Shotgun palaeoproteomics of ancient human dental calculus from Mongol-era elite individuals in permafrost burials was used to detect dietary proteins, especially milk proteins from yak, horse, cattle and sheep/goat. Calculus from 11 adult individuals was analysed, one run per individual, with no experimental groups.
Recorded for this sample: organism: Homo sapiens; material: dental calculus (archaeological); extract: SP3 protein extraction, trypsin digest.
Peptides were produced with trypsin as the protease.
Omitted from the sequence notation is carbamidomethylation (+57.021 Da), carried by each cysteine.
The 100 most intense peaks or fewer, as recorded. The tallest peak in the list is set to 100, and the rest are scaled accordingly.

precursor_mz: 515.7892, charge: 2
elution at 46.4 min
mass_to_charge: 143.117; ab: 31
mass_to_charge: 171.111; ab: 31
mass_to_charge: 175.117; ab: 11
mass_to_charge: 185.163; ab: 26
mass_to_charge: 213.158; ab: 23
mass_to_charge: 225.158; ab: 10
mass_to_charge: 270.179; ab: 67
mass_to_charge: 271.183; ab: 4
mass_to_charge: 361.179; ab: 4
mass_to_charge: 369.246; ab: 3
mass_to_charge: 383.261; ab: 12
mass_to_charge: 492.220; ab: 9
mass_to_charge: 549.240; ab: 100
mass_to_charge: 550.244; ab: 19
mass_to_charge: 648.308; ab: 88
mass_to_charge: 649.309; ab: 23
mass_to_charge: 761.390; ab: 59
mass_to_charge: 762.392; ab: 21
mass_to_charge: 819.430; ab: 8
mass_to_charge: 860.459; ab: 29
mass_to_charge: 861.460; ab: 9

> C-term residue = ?
Arginine (R)

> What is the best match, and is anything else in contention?
GIVLVGMGER (0.99)

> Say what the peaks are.
| m/z | ion |
|---|---|
| 175.12 | y1 |
| 361.18 | y3 |
| 492.22 | y4 |
| 549.24 | y5 |
| 648.31 | y6 |
| 761.39 | y7 |
| 860.46 | y8 |
| 171.11 | b2 |
| 270.18 | b3 |
| 383.26 | b4 |
| 143.12 | a2 |
| 185.16 | int IV-CO |
| 213.16 | int IV |
| 369.25 | int VLVG |
| 271.18 | b3+i |
| 550.24 | y5+i |
| 649.31 | y6+i |
| 762.39 | y7+i |
| 861.46 | y8+i |

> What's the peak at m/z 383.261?
That's b4 at m/z 383.261, in other words the first 4 residues (GIVL), charge 1+.

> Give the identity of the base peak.
Ion y5 is the peak at m/z 549.240: the last 5 residues (GMGER), charge 1+.

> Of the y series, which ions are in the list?
y1, y3, y4, y5, y6, y7 and y8.